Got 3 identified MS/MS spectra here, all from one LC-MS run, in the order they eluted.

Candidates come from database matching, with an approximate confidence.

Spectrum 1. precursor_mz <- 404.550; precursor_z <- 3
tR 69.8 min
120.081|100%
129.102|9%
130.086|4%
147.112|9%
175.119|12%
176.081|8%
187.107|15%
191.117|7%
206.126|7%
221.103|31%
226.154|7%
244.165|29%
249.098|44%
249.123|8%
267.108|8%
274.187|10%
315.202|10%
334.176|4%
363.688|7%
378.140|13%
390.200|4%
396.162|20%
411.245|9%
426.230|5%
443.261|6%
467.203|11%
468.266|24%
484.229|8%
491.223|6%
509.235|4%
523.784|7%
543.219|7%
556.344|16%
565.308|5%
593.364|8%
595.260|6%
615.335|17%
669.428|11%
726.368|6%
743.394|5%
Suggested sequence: FQ(deam)EHIIQAPK [99%]
Molecular formula: C56H86N14O16
Calculated mass: 1210.6346 Da
Matched intensity: 58%
From protein: Cysteine and histidine-rich domain-containing protein 1 (CHORDC1, Q9UHD1)
Protein's organism: Homo sapiens
Labelled peaks:
mz,ion
147.112,y1
244.165,y2
315.202,y3
443.261,y4
556.344,y5
669.428,y6
468.266,y8++
543.219,b4
129.102,y1-H2O
130.086,y1-NH3
226.154,y2-H2O
426.230,y4-NH3
523.784,y9-H2O++
249.123,a2
249.098,internal EH-H2O
267.108,internal EH
509.235,internal Q(deam)EHI
120.081,imm. F

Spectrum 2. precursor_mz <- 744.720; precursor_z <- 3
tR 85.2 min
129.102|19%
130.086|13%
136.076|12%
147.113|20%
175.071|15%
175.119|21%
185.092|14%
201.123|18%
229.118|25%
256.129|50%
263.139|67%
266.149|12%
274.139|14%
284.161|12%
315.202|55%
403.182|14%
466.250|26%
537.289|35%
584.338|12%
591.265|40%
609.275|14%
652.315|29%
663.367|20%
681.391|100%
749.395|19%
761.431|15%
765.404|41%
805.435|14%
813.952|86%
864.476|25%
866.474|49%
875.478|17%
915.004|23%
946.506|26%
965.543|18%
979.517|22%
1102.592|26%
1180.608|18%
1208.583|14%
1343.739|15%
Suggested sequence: SSVETTPSVIQHVGQPPATPAK with an M+1 precursor [90%]
Molecular formula: C97H159N27O33
Calculated mass: 2230.1594 Da
Matched intensity: 64%
From protein: BCL-6 corepressor (BCOR, Q6W2J9)
Protein's organism: Homo sapiens
Labelled peaks:
mz,ion
147.113,y1
315.202,y3
584.338,y6
681.391,y7
866.474,y9
965.543,y10
1102.592,y11
1343.739,y13
813.952,y16++
864.476,y17++
915.004,y18++
979.517,y19++
175.071,b2
274.139,b3
403.182,b4
129.102,y1-H2O
130.086,y1-NH3
201.123,y2-NH3
284.161,y6-NH3++
663.367,y13-H2O++
805.435,y16-NH3++
256.129,b3-H2O
185.092,internal PS
229.118,internal VE
266.149,internal PPA

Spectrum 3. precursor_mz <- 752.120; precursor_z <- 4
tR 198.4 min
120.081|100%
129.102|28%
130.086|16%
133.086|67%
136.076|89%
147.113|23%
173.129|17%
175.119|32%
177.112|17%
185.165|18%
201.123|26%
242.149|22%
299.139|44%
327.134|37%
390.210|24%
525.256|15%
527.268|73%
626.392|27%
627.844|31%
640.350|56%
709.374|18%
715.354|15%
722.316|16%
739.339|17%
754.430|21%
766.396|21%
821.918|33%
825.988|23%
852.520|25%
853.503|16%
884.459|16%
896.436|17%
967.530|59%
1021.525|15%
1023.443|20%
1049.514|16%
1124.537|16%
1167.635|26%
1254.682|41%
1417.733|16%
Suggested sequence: YYIQNGIQSFMQNYSSIDVLLHQSR with an M+1 precursor [85%]
Molecular formula: C134H202N36O41S
Calculated mass: 3003.4549 Da
Matched intensity: 67%
From protein: DNA-dependent protein kinase catalytic subunit (PRKDC, P78527)
Protein's organism: Homo sapiens
Labelled peaks:
mz,ion
175.119,y1
390.210,y3
527.268,y4
640.350,y5
967.530,y8
1167.635,y10
1254.682,y11
627.844,y11++
1417.733,y12
709.374,y12++
766.396,y13++
327.134,b2
739.339,b6
821.918,y14-NH3++
722.316,b6-NH3
1049.514,b9-H2O
299.139,a2
173.129,internal SI-CO
201.123,internal SI
242.149,internal IQ
120.081,imm. F
136.076,imm. Y

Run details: The biological material was derived from Homo sapiens. Recorded for this sample: run type: fraction series; strain: HEK293; material: cells; dose: 250 µg peptide; fraction: 06. For digestion, trypsin was used. The fragments were produced by HCD.